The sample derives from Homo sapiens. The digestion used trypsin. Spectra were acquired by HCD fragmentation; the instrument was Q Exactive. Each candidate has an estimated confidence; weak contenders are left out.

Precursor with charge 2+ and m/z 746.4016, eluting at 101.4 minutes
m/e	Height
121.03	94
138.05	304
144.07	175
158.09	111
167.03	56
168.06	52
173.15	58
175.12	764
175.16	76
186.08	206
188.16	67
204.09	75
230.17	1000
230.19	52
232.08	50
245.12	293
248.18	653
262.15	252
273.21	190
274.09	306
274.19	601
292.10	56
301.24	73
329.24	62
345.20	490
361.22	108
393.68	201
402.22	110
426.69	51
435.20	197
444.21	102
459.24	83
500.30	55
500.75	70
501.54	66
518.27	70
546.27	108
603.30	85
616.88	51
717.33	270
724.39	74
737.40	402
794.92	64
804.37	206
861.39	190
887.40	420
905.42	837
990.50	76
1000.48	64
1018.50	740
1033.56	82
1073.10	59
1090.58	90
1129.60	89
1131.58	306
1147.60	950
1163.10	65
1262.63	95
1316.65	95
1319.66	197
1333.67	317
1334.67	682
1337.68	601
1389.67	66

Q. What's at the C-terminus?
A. It is arginine (R).

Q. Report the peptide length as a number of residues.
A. Length: 13 residues.

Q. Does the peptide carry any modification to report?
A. Yes, record a TMT 6/10/11-plex tag on the N-terminus.

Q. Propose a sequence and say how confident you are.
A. (+229.16)-DGGSGNSTIIVSR
Assignment confidence: very strong

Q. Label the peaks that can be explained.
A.
- y1-NH3, 158.09
- y1, 175.12
- cleaved tag, 230.17
- y2-NH3, 245.12
- y2, 262.15
- b1, 345.20
- y3, 361.22
- b2, 402.22
- b3, 459.24
- a4, 518.27
- b4, 546.27
- b5, 603.30
- b6, 717.33
- prec-H2O^2+, 737.40
- b7, 804.37
- b8-H2O, 887.40
- b8, 905.42
- a9, 990.50
- b9-H2O, 1000.48
- b9, 1018.50
- y10, 1033.56
- y11, 1090.58
- y12-H2O, 1129.60
- b10, 1131.58
- y12, 1147.60

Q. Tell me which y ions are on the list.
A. y1, y2, y3, y10, y11 and y12.

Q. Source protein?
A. E3 ubiquitin-protein ligase HUWE1 (HUWE1, Q7Z6Z7), residues 2359 to 2371.

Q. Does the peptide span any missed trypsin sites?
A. The peptide contains none.

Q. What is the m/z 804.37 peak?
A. m/z 804.37 represents b7, namely the first 7 residues (DGGSGNS), charge 1+.